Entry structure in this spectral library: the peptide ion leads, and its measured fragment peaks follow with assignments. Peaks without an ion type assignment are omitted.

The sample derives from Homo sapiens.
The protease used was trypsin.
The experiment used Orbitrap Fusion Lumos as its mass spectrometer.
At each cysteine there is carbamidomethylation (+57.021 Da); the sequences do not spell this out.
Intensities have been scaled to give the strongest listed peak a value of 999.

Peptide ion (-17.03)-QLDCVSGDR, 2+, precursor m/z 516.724
133.044	108	Imm-C(cam)
169.098	11	internal VS-H2O
175.119	134	y(1)
187.108	15	internal VS
197.129	123	a(2)
225.124	133	b(2)
232.112	53	internal CV-CO
248.071	25	internal DC-CO
260.109	13	internal CV
273.120	13	y(2)-NH3
276.065	79	internal DC
290.147	20	y(2)
312.156	17	a(3)
338.150	15	y(6)-H2O++
340.151	151	b(3)
347.169	215	y(3)
404.671	13	y(7)++
416.188	26	y(4)-H2O
417.176	28	y(4)-NH3
434.201	999	y(4)
472.188	53	a(4)
500.181	59	b(4)
533.269	361	y(5)
686.276	14	b(6)
693.299	114	y(6)
808.329	52	y(7)
Confidence: 99%

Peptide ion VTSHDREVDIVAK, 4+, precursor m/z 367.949
102.055	247	Imm-E
110.072	575	Imm-H
129.102	999	y(1)-H2O
130.087	701	y(1)-NH3
147.113	792	y(1)
173.128	215	a(2)
200.139	168	y(2)-H2O
201.123	393	b(2)
218.150	916	y(2)
317.219	333	y(3)
394.550	174	y(10)+++
423.556	193	y(11)+++
520.244	412	b(9)++
591.322	209	y(10)++
1039.475	208	b(9)
Confidence: 95%
Runners-up: VTSHDREDVIVAK (5%)

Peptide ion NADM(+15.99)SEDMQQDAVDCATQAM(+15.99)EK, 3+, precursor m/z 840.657
101.071	279	Imm-Q
104.053	229	Imm-M
129.102	249	y(1)-H2O
147.113	181	y(1)
158.092	250	a(2)
186.088	368	b(2)
244.093	402	internal QD
257.124	135	internal QQ
260.107	134	internal MQ
263.070	209	internal DM(+15.99)
276.067	153	internal DC
276.156	168	y(2)
301.115	172	b(3)
315.130	142	internal QDA
372.151	166	internal QQD
423.193	414	y(3)
430.232	217	y(4)-CH4SO
448.153	296	b(4)
494.229	634	y(4)
604.274	142	y(5)-H2O
622.289	298	y(5)
659.338	282	y(6)-CH4SO
723.331	455	y(6)
761.244	145	b(7)-H2O
779.243	573	b(7)
794.381	365	y(7)
893.272	164	b(8)-NH3
910.303	283	b(8)
954.403	478	y(8)
1005.434	660	y(9)-CH4SO
1038.350	291	b(9)
1069.430	999	y(9)
1104.506	257	y(10)-CH4SO
1168.504	303	y(10)
1354.559	151	y(12)
Confidence: 98%

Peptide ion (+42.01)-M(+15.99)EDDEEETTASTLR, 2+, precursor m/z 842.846
102.055	34	Imm-E
162.058	85	a(1)
175.119	131	y(1)
190.054	999	b(1)
227.066	47	internal ED-H2O
241.082	34	internal EE-H2O
245.076	121	internal ED
255.099	62	b(2)-CH4SO
259.094	60	internal EE
288.203	103	y(2)
319.096	57	b(2)
342.094	122	internal EDD-H2O
356.110	37	internal DEE-H2O
360.102	156	internal EDD
374.120	52	internal DEE
388.135	29	internal EEE
389.252	152	y(3)
434.127	52	b(3)
476.283	362	y(4)
489.147	122	internal EDDE
547.321	241	y(5)
549.148	118	b(4)
614.195	36	b(5)-CH4SO
648.368	299	y(6)
731.413	37	y(7)-H2O
743.241	35	b(6)-CH4SO
749.416	460	y(7)
860.457	76	y(8)-H2O
878.460	499	y(8)
1007.501	394	y(9)
1118.543	106	y(10)-H2O
1136.545	184	y(10)
1233.568	52	y(11)-H2O
1251.572	231	y(11)
1348.582	33	y(12)-H2O
1366.591	156	y(12)
1495.647	278	y(13)
Confidence: 99%